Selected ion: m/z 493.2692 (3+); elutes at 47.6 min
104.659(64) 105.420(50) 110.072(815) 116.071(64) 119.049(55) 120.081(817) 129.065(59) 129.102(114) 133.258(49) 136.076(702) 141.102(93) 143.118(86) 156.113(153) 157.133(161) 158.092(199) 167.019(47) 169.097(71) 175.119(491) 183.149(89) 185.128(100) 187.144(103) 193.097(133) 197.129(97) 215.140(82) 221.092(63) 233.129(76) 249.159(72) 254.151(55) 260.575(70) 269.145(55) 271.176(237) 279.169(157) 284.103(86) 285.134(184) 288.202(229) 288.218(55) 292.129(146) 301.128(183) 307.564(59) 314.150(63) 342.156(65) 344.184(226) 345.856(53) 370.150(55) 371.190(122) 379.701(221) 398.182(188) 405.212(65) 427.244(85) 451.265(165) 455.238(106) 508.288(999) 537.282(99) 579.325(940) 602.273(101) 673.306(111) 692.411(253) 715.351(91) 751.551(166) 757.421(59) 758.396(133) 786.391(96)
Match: APYHFGILAGYLR (prob. 0.99)
Theoretical neutral mass: 1476.7878 Da
Precursor error: -1.4 ppm
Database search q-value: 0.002
Observed mass: 1476.786 Da
Residues whose order the peaks leave open: A1-P2, Y3-G6
Assignments: {"Imm-H": 110.072, "Imm-F": 120.081, "AG internal": 129.065, "Imm-Y": 136.076, "a2": 141.102, "LA-CO internal": 157.133, "y1-NH3": 158.092, "b2": 169.097, "y1": 175.119, "LA internal": 185.128, "GY-CO internal": 193.097, "GY internal": 221.092, "y2-NH3": 271.176, "HF internal": 285.134, "y2": 288.202, "AGY internal": 292.129, "YH internal": 301.128, "b3-H2O": 314.150, "HFG internal": 342.156, "PYH internal": 398.182, "LAGY internal": 405.212, "y3": 451.265, "HFGI internal": 455.238, "y4": 508.288, "y5": 579.325, "PYHFG internal": 602.273, "b6": 673.306, "y6": 692.411, "PYHFGI internal": 715.351, "a7": 758.396, "b7": 786.391}

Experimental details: Taxonomy: Macrostomum lignano. Conditions of this sample: strain: DV1. The enzyme used for digestion was trypsin. MS2 spectra: HCD, acquired on Q Exactive.